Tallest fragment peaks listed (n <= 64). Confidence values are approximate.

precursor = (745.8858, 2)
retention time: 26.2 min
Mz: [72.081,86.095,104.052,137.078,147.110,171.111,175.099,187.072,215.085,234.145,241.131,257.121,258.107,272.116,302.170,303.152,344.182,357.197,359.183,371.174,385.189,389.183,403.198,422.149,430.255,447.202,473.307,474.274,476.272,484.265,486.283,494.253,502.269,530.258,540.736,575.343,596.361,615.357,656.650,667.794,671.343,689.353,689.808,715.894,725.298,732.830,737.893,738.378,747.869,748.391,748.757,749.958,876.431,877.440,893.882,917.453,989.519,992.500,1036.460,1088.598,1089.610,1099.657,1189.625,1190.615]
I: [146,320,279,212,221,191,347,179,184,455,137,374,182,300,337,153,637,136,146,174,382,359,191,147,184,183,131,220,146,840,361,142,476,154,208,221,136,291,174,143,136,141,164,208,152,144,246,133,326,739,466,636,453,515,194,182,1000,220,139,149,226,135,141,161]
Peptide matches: {"LGMTVIEGDVEISK": "99%"}
Modifications: none
Calculated mass: 1489.7698 Da
Precursor mass error: -8.5 ppm
Backbone bonds with an ion: 10 of 13
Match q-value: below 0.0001
Protein match: Branched-chain-amino-acid aminotransferase (ilvE, Q88H54)
Species: Pseudomonas putida
Measured neutral mass: 1489.757 Da
What each peak is:
72.081,immonium V
86.095,immonium L/I
104.052,immonium M
147.110,y1
171.111,b2
234.145,y2
385.189,b4-H2O
403.198,b4
474.274,a5
476.272,y4
484.265,b5-H2O
502.269,b5
575.343,y5
615.357,b6
689.353,y13++
876.431,y8
989.519,y9
1088.598,y10
1189.625,y11

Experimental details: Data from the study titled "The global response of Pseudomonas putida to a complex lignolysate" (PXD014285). The sample analysed here came from Pseudomonas putida KT2440. The sample: strain: KT2440; material: cell pellet; time: 10 hours. The digestion used trypsin. For these measurements the instrument was 6550 iFunnel Q-TOF LC/MS.